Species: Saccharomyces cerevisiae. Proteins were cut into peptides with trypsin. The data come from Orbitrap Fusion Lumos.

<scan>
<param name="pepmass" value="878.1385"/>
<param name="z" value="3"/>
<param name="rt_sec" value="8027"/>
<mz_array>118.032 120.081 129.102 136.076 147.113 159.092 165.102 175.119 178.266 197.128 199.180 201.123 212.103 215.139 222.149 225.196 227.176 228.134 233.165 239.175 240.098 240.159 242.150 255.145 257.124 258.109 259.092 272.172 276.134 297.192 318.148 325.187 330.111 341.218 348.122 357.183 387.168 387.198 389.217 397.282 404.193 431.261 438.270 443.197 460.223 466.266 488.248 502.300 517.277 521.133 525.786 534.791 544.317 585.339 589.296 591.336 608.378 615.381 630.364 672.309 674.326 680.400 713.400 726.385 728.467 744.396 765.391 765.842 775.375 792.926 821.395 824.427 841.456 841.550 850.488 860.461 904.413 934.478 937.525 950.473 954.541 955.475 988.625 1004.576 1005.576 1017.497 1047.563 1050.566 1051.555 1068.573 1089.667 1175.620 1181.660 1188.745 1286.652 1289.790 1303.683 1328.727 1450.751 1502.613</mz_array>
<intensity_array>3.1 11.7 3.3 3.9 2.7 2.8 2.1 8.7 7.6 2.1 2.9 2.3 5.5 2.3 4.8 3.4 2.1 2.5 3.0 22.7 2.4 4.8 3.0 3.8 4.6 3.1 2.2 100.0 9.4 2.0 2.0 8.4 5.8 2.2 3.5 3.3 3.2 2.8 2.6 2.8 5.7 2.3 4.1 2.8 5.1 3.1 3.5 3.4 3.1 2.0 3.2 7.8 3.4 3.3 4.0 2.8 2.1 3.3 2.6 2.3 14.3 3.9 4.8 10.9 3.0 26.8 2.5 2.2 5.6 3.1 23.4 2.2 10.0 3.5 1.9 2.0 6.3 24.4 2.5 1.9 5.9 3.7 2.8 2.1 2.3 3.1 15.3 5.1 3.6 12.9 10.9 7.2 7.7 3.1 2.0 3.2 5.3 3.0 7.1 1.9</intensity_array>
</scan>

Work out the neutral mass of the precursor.
2631.394 Da; that is (m/z − 1.00728) times 3.

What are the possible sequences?
REAM(+15.99)LKPNIIFQQLLFWTDPR
Estimated confidence: 0.99
Other candidates: nothing close

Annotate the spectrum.
272.172 y(2)
934.478 y(7)
821.395 y(6)
1047.563 y(8)
674.326 y(5)
120.081 imm. F
841.456 b(14)-NH3 2+
276.134 int. FQ
175.119 y(1)
325.187 int. PNI
1175.620 y(9)
1450.751 y(11)
330.111 int. EAM(+15.99)-H2O
404.193 int. FQQ
212.103 int. PN
1303.683 y(10)
713.400 int. PNIIFQ
257.124 int. QQ
438.270 int. PNII
255.145 y(2)-NH3
348.122 int. EAM(+15.99)
488.248 y(4)
502.300 int. IIFQ
585.339 int. PNIIF
517.277 int. IFQQ
242.150 int. QL
199.180 int. II-CO
159.092 imm. W
387.198 y(3)
389.217 int. IFQ
228.134 int. NI
341.218 int. NII
227.176 int. II
1286.652 y(10)-NH3

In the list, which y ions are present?
y1, y2, y3, y4, y5, y6, y7, y8, y9, y10 and y11.

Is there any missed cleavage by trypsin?
Yes, 1; the enzyme did not cut after R1.

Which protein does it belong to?
Condensin complex subunit 3 (YCG1, Q06680), residues 793 to 813.